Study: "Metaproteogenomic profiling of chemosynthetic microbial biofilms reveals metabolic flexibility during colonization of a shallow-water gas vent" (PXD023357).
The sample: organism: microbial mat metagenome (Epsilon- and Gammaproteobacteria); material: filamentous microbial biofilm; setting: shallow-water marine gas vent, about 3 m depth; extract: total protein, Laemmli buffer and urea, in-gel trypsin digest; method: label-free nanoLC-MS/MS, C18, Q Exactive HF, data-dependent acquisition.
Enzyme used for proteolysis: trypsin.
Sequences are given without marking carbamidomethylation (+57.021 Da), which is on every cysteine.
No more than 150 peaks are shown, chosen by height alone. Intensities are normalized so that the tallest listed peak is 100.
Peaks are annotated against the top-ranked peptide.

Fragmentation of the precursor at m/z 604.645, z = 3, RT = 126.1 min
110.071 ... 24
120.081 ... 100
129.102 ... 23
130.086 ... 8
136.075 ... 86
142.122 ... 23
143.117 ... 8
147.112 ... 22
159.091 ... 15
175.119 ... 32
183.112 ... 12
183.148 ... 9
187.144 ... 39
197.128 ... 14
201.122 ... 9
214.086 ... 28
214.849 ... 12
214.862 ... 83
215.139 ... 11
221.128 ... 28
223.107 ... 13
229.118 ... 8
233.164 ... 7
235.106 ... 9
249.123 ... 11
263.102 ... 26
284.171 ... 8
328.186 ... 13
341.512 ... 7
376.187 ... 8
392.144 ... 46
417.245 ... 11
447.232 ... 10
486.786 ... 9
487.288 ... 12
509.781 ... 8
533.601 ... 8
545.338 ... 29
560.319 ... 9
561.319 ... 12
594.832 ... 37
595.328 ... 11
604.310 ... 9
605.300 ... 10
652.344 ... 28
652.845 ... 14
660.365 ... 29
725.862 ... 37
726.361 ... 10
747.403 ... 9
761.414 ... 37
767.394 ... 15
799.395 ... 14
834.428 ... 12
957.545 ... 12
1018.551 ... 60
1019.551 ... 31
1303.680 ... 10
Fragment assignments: {"120.081": "immonium F", "175.119": "y1", "183.112": "int(SL-H2O)", "187.144": "a2", "197.128": "b2-H2O", "201.122": "int(SL)", "215.139": "b2", "221.128": "int(TF-CO)", "249.123": "int(TF)", "417.245": "y3", "509.781": "y9++", "545.338": "y4", "594.832": "y11++", "595.328": "y11++ iso1", "652.344": "y12++", "652.845": "y12++ iso1", "660.365": "y5", "725.862": "y13++", "726.361": "y13++ iso1", "761.414": "y6", "767.394": "y14-CH4SO++", "799.395": "y14++", "1018.551": "y9", "1019.551": "y9 iso1", "1303.680": "y12"}
Interpretation: ITFM(+15.99)DGLGSLTDKIER, very high, 99%
Chemical formula: C78H130N20O27S; Calculated mass: 1810.9135 Da; Cleavages seen: 10 of 15; Measured neutral mass: 1810.913 Da